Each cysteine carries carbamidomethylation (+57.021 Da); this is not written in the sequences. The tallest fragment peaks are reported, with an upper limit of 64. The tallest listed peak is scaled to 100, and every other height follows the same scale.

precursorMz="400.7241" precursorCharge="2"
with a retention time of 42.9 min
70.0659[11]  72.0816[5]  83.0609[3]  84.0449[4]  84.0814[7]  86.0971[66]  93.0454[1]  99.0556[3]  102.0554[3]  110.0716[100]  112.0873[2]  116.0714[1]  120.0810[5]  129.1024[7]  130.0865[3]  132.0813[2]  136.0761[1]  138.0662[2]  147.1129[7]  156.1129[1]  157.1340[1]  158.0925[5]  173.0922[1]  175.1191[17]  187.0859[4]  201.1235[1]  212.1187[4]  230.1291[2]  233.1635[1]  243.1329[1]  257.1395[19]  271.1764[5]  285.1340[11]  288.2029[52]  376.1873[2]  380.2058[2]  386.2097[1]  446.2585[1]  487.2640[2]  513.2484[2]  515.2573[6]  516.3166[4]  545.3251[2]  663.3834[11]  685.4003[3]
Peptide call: HFGNVVK (85%)
Molecular formula: C37H57N11O9
Precursor mass error: -0.5 ppm
Backbone bonds with an ion: 3 of 6
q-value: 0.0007
Neutral mass: 799.434 Da
Residues the ladder does not order: G3-V6
Fragment matches: 110.0716 immonium H | 257.1395 a2 | 663.3834 y6 | 285.1340 b2 | 129.1024 y1-H2O | 84.0814 immonium K-NH3 | 147.1129 y1 | 120.0810 immonium F | 72.0816 immonium V | 516.3166 y5 | 130.0865 y1-NH3

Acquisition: Sample origin: Arabidopsis thaliana. Sample details: strain: Col-0; material: roots; treatment: naphthyl acetic acid; dose: 5 µM; time: 3 days after treatment (17 days growth); medium: 0.3x Murashige and Skoog, 1% sucrose, liquid; extract: anti-GFP co-immunoprecipitation of crosslinked microsomes. Digestion enzyme: trypsin. Source instrument: Q Exactive.